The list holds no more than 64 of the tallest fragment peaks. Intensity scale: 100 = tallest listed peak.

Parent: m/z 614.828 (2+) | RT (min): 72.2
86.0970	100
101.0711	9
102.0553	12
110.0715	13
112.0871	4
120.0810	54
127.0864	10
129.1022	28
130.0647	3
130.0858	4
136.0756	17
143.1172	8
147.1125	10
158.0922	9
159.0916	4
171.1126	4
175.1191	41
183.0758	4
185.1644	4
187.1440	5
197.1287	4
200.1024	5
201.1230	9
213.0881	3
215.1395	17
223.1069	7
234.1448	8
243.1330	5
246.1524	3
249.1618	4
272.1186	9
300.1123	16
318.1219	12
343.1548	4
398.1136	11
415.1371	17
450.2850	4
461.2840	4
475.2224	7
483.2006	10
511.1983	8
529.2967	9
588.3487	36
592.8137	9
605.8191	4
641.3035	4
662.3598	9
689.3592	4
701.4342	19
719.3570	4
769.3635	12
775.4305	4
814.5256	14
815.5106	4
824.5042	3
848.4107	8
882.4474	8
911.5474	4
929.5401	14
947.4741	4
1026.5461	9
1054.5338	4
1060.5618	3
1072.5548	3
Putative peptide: C[+39.9949]RDIIGALTAR
Reliability: 0.75
Marked peaks:
86.0970	100 immonium L/I
101.0711	9 ?
102.0553	12 ?
110.0715	13 ?
112.0871	4 immonium R-NH3
120.0810	54 ?
127.0864	10 ?
129.1022	28 ?
130.0647	3 ?
130.0858	4 ?
136.0756	17 ?
143.1172	8 int. IG-CO
147.1125	10 ?
158.0922	9 y1-NH3
159.0916	4 ?
171.1126	4 int. IG
175.1191	41 y1
183.0758	4 ?
185.1644	4 ?
187.1440	5 int. LT-CO
197.1287	4 int. LT-H2O
200.1024	5 ?
201.1230	9 ?
213.0881	3 ?
215.1395	17 int. LT
223.1069	7 ?
234.1448	8 ?
243.1330	5 ?
246.1524	3 y2
249.1618	4 ?
272.1186	9 a2
300.1123	16 b2
318.1219	12 ?
343.1548	4 ?
398.1136	11 b3-NH3
415.1371	17 b3
450.2850	4 ?
461.2840	4 ?
475.2224	7 ?
483.2006	10 ?
511.1983	8 b4-NH3
529.2967	9 ?
588.3487	36 y6
592.8137	9 ?
605.8191	4 parent-H2O^2+
641.3035	4 b5
662.3598	9 ?
689.3592	4 ?
701.4342	19 y7
719.3570	4 ?
769.3635	12 b7
775.4305	4 ?
814.5256	14 y8
815.5106	4 ?
824.5042	3 ?
848.4107	8 ?
882.4474	8 b8
911.5474	4 y9-H2O
929.5401	14 y9
947.4741	4 ?
1026.5461	9 ?
1054.5338	4 b10
1060.5618	3 ?
1072.5548	3 ?

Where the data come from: Source species: Dreissena polymorpha. Proteins run briefly into SDS-PAGE, excised as a single band, trypsin digested; peptides analysed by LC-MS/MS on a Q Exactive HF. The proteins were cleaved with trypsin.